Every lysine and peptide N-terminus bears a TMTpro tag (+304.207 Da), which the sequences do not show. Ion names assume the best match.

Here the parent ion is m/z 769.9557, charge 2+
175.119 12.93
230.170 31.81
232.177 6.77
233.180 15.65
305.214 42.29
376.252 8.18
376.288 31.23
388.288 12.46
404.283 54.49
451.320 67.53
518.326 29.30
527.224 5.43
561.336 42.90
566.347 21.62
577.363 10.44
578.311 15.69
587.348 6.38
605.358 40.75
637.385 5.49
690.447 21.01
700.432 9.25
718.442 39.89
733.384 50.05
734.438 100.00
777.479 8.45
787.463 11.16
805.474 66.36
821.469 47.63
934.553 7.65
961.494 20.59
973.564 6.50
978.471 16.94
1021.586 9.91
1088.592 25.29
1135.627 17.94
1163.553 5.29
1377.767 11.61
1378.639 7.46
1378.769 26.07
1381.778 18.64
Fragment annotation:
ion	m/z
y1	451.320
y2	566.347
y3	637.385
y4	734.438
y5	821.469
y6	934.553
y7	1021.586
y8	1135.627
b1	404.283
b2	518.326
b3	605.358
b4	718.442
b5	805.474
b7	973.564
b8	1088.592
b3-H2O	587.348
b4-H2O	700.432
b5-H2O	787.463
a1	376.288
a3	577.363
a4	690.447
a5	777.479
tag ion	305.214
Potential peptides:
1. VNSLSPADK (confidence 99%)
Chemical formula: C55[13C]14H117N13[15N]4O21; Monoisotopic mass: 1537.8961 Da; Mass error: +0.5 ppm; Bond coverage: 8 of 8; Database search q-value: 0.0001; From protein: Presequence protease, mitochondrial (Pitrm1, Q8K411); Organism: Mus musculus; Observed mass: 1537.897 Da; Order taken from the database: none

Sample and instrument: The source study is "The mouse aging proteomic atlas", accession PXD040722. The origin of the sample is Mus musculus. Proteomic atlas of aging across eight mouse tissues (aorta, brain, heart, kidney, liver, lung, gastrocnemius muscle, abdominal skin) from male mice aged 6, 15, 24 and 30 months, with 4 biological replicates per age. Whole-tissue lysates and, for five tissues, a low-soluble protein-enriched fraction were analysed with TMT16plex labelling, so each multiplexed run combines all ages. Recorded for this sample: strain: C57BL/6J; genotype: wild type; mixed in run: ages 6, 15, 24 and 30 months. Protease used: trypsin. The mass spectrometer used for acquisition was Orbitrap Fusion Lumos.